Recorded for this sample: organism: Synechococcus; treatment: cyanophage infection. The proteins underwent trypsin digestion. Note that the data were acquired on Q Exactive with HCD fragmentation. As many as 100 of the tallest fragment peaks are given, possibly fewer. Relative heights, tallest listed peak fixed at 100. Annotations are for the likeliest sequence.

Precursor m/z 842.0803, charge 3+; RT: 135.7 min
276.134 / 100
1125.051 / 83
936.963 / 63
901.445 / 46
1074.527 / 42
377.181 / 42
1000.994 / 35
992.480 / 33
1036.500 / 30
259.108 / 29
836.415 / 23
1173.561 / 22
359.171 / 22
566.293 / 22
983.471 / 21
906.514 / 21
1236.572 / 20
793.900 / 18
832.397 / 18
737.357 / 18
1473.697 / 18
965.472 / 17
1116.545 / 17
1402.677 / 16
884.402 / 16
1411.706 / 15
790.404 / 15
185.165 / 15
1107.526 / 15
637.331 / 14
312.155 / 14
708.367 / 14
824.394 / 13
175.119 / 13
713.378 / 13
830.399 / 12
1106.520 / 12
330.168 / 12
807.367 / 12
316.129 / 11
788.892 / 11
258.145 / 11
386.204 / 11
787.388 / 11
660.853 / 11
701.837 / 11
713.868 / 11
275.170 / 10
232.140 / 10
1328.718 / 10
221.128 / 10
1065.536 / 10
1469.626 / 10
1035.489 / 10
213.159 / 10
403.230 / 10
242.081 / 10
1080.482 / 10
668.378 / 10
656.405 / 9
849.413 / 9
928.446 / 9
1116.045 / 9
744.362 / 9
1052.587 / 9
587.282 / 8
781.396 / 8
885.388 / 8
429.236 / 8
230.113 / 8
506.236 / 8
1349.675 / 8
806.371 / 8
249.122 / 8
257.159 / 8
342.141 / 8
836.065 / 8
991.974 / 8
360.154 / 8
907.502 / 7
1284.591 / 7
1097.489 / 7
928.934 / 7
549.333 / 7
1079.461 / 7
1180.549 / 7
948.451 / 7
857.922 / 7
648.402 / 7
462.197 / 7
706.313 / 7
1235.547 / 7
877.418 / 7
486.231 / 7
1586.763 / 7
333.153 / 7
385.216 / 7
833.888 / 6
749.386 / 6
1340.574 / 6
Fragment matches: y2 275.170, y3 403.230, y4 566.293, y5 637.331, y6 708.367, y8 965.472, y9 1036.500, y10 1173.561, y10++ 587.282, y12 1402.677, y12++ 701.837, y13 1473.697, y13++ 737.357, y14++ 793.900, y15++ 857.922, y16++ 901.445, y17++ 936.963, y18++ 1000.994, y19++ 1074.527, y20++ 1125.051, b2 276.134, b3 377.181, y2-H2O 257.159, y2-NH3 258.145, y3-H2O 385.216, y3-NH3 386.204, y8-NH3 948.451, y11-NH3 1284.591, y15-NH3++ 849.413, y17-NH3++ 928.446, y18-NH3++ 992.480, y20-H2O++ 1116.045, b2-NH3 259.108, b3-H2O 359.171, b3-NH3 360.154, b4-H2O 506.236, b6-NH3 706.313, b21-H2O++ 1180.549, p-H2O+++ 836.065, internal-TF-CO 221.128, internal-QT 230.113, internal-TF 249.122, y20-H2O++ isotope 1116.545
Hits: {"FQTFQASQLATQHAEQAAYQQK": 0.99}
Elemental formula: C111H166N32O36 | Calculated monoisotopic mass: 2523.2142 Da | Precursor mass error: +1.9 ppm | Explained intensity: 59% | Cleavages seen: 17 of 21 | Residues whose order the peaks leave open: F1-Q2, T11-Q12, E15-Q16, Q21-K22